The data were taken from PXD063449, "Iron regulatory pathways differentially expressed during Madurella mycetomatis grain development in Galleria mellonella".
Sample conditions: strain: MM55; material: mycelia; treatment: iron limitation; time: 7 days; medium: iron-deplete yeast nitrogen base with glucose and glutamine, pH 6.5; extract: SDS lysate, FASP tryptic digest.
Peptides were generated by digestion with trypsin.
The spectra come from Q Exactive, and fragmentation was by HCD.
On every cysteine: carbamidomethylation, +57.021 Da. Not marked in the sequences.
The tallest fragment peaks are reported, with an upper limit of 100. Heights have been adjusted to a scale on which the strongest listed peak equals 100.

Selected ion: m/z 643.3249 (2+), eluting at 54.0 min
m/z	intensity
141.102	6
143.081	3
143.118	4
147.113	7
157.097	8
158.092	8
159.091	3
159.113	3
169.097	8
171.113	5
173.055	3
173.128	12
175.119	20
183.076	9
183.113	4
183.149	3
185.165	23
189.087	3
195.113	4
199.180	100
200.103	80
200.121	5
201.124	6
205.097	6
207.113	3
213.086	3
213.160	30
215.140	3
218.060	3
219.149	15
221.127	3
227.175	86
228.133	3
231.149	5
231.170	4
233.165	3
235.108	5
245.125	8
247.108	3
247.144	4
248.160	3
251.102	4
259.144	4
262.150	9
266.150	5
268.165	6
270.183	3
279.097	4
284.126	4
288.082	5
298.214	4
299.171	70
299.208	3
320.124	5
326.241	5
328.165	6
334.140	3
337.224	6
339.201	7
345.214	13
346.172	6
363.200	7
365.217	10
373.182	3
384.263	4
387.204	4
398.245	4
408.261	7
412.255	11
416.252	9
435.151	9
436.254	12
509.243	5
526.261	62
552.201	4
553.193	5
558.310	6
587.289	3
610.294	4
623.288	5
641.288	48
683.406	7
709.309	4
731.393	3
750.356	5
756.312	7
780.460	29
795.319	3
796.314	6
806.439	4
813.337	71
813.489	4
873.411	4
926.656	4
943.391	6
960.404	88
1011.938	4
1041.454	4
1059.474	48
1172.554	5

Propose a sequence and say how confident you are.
{"LLVFGDDYTSR": 0.99}

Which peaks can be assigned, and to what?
[(158.092, "y_1-17"), (173.055, "GD internal"), (175.119, "y_1"), (185.165, "LV-28 internal"), (189.087, "TS internal"), (199.180, "a_2"), (205.097, "FG internal"), (213.160, "LV internal"), (219.149, "VF-28 internal"), (227.175, "b_2"), (245.125, "y_2-17"), (247.144, "VF internal"), (251.102, "DY-28 internal"), (262.150, "y_2"), (279.097, "DY internal"), (288.082, "GDD internal"), (320.124, "FGD internal"), (326.241, "b_3"), (346.172, "y_3-17"), (363.200, "y_3"), (435.151, "FGDD internal"), (526.261, "y_4"), (641.288, "y_5"), (756.312, "y_6"), (795.319, "y_7-18"), (796.314, "y_7-17"), (813.337, "y_7"), (960.404, "y_8"), (1041.454, "y_9-18"), (1059.474, "y_9"), (1172.554, "y_10")]
Probable second peptide in the scan: GVLSFPPAVAPTK, 2+, precursor 642.37. Ions: y_1 147.113, b_2 157.097, y_2 248.160, b_3 270.183, y_3 345.214, y_4 416.252, y_7 683.406, y_8 780.460